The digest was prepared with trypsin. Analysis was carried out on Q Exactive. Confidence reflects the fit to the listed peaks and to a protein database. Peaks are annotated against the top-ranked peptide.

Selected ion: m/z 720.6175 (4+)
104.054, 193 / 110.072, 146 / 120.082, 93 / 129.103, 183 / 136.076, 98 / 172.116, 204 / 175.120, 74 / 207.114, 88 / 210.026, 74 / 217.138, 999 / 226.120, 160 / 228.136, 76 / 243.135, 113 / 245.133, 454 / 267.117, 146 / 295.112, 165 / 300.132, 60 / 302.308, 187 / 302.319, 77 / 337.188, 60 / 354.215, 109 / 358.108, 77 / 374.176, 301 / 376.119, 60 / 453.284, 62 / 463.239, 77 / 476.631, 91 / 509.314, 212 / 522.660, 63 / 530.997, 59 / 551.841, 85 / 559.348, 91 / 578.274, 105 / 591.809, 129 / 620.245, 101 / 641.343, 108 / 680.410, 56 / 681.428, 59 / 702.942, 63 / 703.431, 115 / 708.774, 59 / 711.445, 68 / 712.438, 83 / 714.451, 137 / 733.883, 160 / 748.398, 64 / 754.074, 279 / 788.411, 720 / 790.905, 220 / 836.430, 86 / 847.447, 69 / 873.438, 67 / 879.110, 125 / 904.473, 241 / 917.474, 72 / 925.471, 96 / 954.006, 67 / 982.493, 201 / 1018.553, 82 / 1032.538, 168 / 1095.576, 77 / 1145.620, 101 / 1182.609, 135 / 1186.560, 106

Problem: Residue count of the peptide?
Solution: The peptide has 28 residues.

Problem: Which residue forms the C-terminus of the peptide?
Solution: Residue: arginine (R).

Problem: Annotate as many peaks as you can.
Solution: immonium M at 104.054 | immonium H at 110.072 | y1 at 175.120 | a2 at 217.138 | int. PQ at 226.120 | int. NI at 228.136 | int. LE at 243.135 | b2 at 245.133 | int. NGGA at 300.132 | int. PQK at 354.215 | int. EMD-H2O at 358.108 | b3 at 374.176 | int. EMD at 376.119 | int. PQKV at 453.284 | y9++ at 463.239 | y6 at 578.274 | y12++ at 591.809 | b5 at 620.245 | y13++ at 641.343 | int. PQKVNI at 680.410 | y16++ at 733.883 | y23+++ at 754.074 | y8 at 788.411 | y17++ at 790.905 | y18++ at 847.447 | y26+++ at 879.110 | y19++ at 904.473 | y9 at 925.471 | y20++ at 954.006 | y10 at 982.493 | y11 at 1095.576 | y12 at 1182.609 | b10 at 1186.560

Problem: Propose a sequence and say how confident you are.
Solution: MLEMDPQKVNINGGAVSLGHPIGMSGAR (secure, 99%)

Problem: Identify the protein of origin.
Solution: Acetyl-CoA acetyltransferase, mitochondrial (ACAT1, Q29RZ0), residues 361 to 388.

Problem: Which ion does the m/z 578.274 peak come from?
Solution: The signal at m/z 578.274 corresponds to y6, namely the last 6 residues (GMSGAR), charge 1+.

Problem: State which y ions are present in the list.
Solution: y1, y6, y8, y9, y10, y11, y12, y13, y16, y17, y18, y19, y20, y23 and y26.

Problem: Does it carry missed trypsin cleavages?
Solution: After K8; 1 in total.